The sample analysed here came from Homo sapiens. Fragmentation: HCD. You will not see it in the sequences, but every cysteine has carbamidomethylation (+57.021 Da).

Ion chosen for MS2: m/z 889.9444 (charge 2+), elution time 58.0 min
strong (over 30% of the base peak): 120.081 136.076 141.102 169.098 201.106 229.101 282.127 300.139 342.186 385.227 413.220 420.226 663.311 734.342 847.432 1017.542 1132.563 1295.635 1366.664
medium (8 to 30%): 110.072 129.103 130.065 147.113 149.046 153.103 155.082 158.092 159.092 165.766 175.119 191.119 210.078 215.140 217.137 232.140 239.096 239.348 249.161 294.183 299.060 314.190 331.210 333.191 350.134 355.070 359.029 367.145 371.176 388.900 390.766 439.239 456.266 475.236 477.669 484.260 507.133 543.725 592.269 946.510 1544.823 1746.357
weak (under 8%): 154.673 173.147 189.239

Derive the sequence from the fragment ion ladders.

Neutral precursor mass: 1777.874 Da, from m/z 889.9444 at charge 2+.

y-ion ladder, read starting at the C-terminus, from H2O plus a proton (19.018):
y1 147.113: +128.095 = K
y2 333.191: +186.078 = W
y3 420.226: +87.035 = S
y5 592.269: +172.043 = a gap that may be D + G (this step gives no order)
y6 663.311: +71.042 = A
y7 734.342: +71.031 = A
y8 847.432: +113.090 = L/I
y9 946.510: +99.078 = V
y10 1017.542: +71.032 = A
y11 1132.563: +115.021 = D
y12 1295.635: +163.072 = Y
y13 1366.664: +71.029 = A
Intact peptide (MH+) less the final y ion: 412.22 = a gap of unknown composition

Reading from the N-terminal end, the b series starts at a proton (1.007):
b2 169.098: +168.091 = a gap that may be A + P (this step gives no order)
b3 300.139: +131.041 = M
b4 413.220: +113.081 = L/I
b5 484.260: +71.040 = A

From these steps alone: <168.091>MLAYDAVLAA<172.043>SWK. Mass does not tell L from I, so L stands for either.

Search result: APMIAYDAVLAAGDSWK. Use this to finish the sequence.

168.091 Da is AP, whose residues add up to 168.090.
172.043 Da is GD, whose residues add up to 172.048.
Total: 1777.871 Da calculated, 1777.874 Da from the precursor.

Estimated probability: 99%
Ions assigned:
mz,ion
129.103,y1-H2O
136.076,Y immonium
141.102,a2
147.113,y1
159.092,W immonium
169.098,b2
201.106,int PM-CO
229.101,int PM
282.127,b3-H2O
300.139,b3
333.191,y2
342.186,int PMI
350.134,int AYD
385.227,a4
413.220,b4
420.226,y3
456.266,a5
484.260,b5
592.269,y5
663.311,y6
734.342,y7
847.432,y8
946.510,y9
1017.542,y10
1132.563,y11
1295.635,y12
1366.664,y13